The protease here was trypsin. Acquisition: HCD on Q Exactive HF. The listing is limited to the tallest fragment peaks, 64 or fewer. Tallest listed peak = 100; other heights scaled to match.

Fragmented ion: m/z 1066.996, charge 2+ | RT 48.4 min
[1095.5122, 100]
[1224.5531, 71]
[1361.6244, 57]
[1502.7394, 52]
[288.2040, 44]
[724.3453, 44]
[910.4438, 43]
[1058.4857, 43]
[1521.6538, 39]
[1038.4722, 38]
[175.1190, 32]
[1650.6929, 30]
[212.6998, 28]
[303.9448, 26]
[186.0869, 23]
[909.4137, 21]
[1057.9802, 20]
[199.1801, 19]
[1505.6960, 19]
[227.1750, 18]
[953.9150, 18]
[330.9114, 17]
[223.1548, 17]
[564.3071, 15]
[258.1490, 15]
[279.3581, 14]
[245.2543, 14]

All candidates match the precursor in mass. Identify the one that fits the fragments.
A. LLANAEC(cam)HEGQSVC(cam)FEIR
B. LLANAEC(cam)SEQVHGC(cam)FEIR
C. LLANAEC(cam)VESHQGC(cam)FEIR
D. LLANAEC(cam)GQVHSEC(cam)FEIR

Pick A, LLANAEC(cam)HEGQSVC(cam)FEIR.

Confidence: firm
Annotated peaks: 175.1190 y1 +R, 288.2040 y2 +I, 564.3071 y4 +FE, 724.3453 y5 +C(cam), 910.4438 y7 +SV, 1095.5122 y9 +GQ, 1224.5531 y10 +E, 1361.6244 y11 +H, 1521.6538 y12 +C(cam), 1650.6929 y13 +E, 953.9150 y16++ +ANA, 227.1750 b2 +LL, 909.4137 b8, 1038.4722 b9 +E, 199.1801 a2, 1057.9802 precursor-H2O++, 1058.4857 precursor-NH3++, 186.0869 internal AN